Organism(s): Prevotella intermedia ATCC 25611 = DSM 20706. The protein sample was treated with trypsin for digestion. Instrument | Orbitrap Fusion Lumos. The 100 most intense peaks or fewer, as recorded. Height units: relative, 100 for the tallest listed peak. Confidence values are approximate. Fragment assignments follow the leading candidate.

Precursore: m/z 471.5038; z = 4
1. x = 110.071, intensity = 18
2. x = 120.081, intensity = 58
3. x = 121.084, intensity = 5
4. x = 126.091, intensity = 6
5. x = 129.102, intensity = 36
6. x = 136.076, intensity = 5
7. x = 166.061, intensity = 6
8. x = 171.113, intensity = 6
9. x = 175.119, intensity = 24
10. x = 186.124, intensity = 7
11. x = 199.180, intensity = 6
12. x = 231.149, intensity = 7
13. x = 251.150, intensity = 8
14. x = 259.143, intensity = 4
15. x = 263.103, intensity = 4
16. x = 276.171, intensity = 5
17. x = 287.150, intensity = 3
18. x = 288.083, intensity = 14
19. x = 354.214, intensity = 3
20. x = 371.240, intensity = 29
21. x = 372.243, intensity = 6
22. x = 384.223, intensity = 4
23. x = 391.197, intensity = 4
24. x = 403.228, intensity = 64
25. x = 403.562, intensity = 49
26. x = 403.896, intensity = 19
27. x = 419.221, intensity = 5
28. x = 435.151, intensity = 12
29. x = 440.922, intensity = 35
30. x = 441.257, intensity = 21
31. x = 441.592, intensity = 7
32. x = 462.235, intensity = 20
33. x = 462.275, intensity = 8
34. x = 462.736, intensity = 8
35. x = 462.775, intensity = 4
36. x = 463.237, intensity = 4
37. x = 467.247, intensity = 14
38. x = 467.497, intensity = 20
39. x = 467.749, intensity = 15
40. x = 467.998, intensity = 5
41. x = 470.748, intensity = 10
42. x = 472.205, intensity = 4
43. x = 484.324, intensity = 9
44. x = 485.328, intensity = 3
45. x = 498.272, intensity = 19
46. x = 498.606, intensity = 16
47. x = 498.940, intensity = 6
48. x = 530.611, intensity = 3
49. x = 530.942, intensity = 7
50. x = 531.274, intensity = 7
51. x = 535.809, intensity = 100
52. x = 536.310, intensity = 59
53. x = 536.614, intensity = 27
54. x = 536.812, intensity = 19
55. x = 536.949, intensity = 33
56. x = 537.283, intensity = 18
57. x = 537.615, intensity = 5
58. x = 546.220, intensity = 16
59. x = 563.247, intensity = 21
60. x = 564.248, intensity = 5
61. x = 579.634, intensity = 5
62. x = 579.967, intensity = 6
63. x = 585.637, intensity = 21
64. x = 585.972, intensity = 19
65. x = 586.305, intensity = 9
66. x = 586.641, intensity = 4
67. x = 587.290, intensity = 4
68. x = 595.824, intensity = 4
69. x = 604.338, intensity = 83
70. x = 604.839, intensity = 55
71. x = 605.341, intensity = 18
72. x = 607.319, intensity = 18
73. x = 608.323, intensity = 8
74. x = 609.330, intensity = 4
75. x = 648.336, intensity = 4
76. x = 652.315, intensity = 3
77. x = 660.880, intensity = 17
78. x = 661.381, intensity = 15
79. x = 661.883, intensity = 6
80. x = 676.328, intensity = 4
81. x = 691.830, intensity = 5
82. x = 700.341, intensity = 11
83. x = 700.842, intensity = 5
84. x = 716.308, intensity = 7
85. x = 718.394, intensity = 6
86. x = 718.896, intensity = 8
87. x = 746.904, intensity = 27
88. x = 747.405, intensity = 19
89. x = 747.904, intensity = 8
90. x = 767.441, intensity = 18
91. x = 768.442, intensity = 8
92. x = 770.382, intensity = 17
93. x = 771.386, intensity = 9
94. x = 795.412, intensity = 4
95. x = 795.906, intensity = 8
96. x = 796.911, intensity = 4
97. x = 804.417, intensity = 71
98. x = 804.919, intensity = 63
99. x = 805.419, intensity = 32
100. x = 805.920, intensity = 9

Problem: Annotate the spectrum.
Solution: y1+ at 175.119; y3+ at 371.240; y3++ at 186.124; y4+ at 484.324; y7+ at 767.441; y7++ at 384.223; y8++ at 462.275; y9++ at 535.809; y10++ at 604.338; y10+++ at 403.228; y11++ at 660.880; y11+++ at 440.922; y12++ at 718.394; y13++ at 746.904; y13+++ at 498.272; y14++ at 804.417; y14+++ at 536.614; y15+++ at 585.637; b2+ at 276.171; b3+ at 391.197; b5+ at 563.247; b6+ at 676.328; b12++ at 700.341; y3-NH3+ at 354.214; y10-NH3++ at 595.824; y14-H2O++ at 795.412; y14-NH3++ at 795.906; b2-NH3+ at 259.143; b5-NH3+ at 546.220; b12-NH3++ at 691.830; a6+ at 648.336; p-NH3++++ at 467.247; internal IH at 251.150; internal FN(deam) at 263.103; internal N(deam)GD at 288.083; internal FN(deam)GD at 435.151; imm H at 110.071; imm F at 120.081; imm F 13C at 121.084; y3+ 13C at 372.243; y10+++ 13C at 403.562; y10+++ 13C2 at 403.896; y11+++ 13C at 441.257; y11+++ 13C2 at 441.592; y8++ 13C at 462.775; p-NH3++++ 13C at 467.497; p-NH3++++ 13C2 at 467.749; p-NH3++++ 13C3 at 467.998; y4+ 13C at 485.328; y13+++ 13C at 498.606; y13+++ 13C2 at 498.940; y9++ 13C at 536.310; y9++ 13C2 at 536.812; y14+++ 13C at 536.949; y14+++ 13C2 at 537.283; y14+++ 13C3 at 537.615; b5+ 13C at 564.248; y15+++ 13C at 585.972; y15+++ 13C2 at 586.305; y15+++ 13C3 at 586.641; y10++ 13C at 604.839; y10++ 13C2 at 605.341; y11++ 13C at 661.381; y11++ 13C2 at 661.883; b12++ 13C at 700.842; y12++ 13C at 718.896; y13++ 13C at 747.405; y13++ 13C2 at 747.904; y7+ 13C at 768.442; y14++ 13C at 804.919; y14++ 13C2 at 805.419; y14++ 13C3 at 805.920

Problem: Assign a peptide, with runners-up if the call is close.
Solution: KFN(deam)GDIHFRPGEIPVR (0.99)

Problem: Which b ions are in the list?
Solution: b2, b3, b5, b6 and b12.

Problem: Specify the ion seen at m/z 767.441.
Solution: The peak at m/z 767.441 is assigned to y7+, which represents the last 7 residues (PGEIPVR), charge 1+.

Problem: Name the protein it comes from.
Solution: M23 family peptidase (CTM62_11180, A0A2D3L9V5), residues 109 to 124; number of other genes with the same peptide: 13.

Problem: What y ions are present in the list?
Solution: y1, y3, y4, y7, y8, y9, y10, y11, y12, y13, y14 and y15.